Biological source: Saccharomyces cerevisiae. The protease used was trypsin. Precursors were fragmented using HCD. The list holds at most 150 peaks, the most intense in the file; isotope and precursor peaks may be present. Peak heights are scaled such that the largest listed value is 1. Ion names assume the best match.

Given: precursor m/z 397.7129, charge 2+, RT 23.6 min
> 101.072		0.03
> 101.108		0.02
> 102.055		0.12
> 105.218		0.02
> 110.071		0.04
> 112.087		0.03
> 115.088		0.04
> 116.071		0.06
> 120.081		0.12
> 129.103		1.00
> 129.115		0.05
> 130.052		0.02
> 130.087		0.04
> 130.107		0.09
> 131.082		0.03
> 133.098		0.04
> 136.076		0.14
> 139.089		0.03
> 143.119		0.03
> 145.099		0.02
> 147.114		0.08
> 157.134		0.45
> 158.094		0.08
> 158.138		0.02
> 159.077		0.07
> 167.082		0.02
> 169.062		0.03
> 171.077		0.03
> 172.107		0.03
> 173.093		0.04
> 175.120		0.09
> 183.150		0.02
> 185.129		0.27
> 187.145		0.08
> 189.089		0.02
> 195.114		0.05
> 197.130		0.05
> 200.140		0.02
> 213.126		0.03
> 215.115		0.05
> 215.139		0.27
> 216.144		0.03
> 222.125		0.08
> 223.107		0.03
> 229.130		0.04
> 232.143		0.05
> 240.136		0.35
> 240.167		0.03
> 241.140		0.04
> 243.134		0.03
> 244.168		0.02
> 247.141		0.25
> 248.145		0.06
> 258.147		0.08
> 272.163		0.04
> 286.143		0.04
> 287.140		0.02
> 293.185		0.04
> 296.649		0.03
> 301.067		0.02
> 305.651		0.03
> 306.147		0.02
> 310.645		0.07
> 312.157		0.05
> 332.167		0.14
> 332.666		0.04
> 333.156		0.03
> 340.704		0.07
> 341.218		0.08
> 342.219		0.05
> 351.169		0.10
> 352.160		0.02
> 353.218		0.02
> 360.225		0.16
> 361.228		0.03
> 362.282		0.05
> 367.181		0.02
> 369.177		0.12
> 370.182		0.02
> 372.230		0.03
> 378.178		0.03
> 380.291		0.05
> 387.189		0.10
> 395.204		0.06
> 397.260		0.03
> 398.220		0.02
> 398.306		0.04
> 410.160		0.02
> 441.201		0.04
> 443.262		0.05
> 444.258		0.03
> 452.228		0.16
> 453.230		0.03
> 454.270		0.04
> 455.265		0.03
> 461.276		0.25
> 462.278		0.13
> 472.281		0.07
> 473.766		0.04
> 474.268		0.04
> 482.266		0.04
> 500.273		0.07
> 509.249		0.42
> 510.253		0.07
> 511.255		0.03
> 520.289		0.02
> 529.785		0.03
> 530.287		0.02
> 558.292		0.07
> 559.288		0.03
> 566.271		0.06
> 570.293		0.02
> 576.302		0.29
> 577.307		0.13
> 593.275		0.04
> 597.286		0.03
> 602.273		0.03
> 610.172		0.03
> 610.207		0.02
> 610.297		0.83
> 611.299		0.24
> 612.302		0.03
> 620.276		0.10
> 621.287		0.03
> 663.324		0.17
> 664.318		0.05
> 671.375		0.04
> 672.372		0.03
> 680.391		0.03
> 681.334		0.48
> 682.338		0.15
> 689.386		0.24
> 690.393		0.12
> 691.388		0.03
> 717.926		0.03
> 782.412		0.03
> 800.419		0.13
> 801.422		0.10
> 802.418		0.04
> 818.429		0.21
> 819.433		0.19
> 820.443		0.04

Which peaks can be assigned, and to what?
175.120 [y(1)], 232.143 [y(2)], 395.204 [y(3)], 452.228 [y(4)], 509.249 [y(5)], 610.297 [y(6)], 305.651 [y(6)^2+], 681.334 [y(7)], 185.129 [b(2)], 158.094 [y(1)-NH3], 215.115 [y(2)-NH3], 378.178 [y(3)-NH3], 593.275 [y(6)-NH3], 296.649 [y(6)-H2O^2+], 663.324 [y(7)-H2O], 664.318 [y(7)-NH3], 332.167 [y(7)-H2O^2+], 157.134 [a(2)], 112.087 [imm. R-NH3], 129.115 [imm. R], 136.076 [imm. Y], 158.138 [a(2) 13C], 332.666 [y(7)-H2O^2+ 13C], 453.230 [y(4) 13C], 510.253 [y(5) 13C], 511.255 [y(5) 13C2], 611.299 [y(6) 13C], 612.302 [y(6) 13C2], 682.338 [y(7) 13C]

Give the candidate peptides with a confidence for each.
IATGGYGR, probability 99%

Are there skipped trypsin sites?
It has none.

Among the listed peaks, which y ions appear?
y1, y2, y3, y4, y5, y6 and y7.